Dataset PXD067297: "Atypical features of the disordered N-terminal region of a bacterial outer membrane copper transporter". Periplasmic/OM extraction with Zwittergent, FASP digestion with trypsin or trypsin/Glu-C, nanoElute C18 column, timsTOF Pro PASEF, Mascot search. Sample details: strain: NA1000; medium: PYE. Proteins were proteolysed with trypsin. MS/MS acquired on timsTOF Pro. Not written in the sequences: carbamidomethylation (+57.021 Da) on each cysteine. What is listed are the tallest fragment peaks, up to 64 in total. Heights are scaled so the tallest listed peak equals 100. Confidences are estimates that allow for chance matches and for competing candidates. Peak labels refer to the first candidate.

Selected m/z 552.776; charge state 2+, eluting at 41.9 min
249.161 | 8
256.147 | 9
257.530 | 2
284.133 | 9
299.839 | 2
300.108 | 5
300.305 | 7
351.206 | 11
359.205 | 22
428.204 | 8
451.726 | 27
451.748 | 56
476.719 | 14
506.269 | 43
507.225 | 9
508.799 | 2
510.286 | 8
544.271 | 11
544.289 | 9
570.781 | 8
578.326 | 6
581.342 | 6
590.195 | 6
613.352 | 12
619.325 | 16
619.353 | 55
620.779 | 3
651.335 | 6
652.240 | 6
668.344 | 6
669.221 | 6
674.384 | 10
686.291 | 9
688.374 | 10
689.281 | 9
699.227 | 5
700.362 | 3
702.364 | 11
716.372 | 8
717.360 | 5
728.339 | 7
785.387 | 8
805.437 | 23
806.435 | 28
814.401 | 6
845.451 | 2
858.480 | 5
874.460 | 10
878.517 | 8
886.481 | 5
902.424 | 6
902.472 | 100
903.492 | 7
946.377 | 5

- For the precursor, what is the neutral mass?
  The m/z less the proton mass (1.00728), all multiplied by 2, is 1103.537 Da.

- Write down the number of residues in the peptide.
  A total of 9 residues.

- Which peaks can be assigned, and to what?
  y_3 (359.205), y_7^2+ (451.748), y_4 (506.269), prec-NH3^2+ (544.271), internal PWLF (544.289), y_5 (619.353), b_6-H2O (728.339), y_6 (805.437), y_7 (902.472)

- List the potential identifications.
  DSPWLFPSR
Confidence: 0.99

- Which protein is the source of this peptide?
  Tyrosine recombinase XerD (xerD, Q9A437), residues 207 to 215.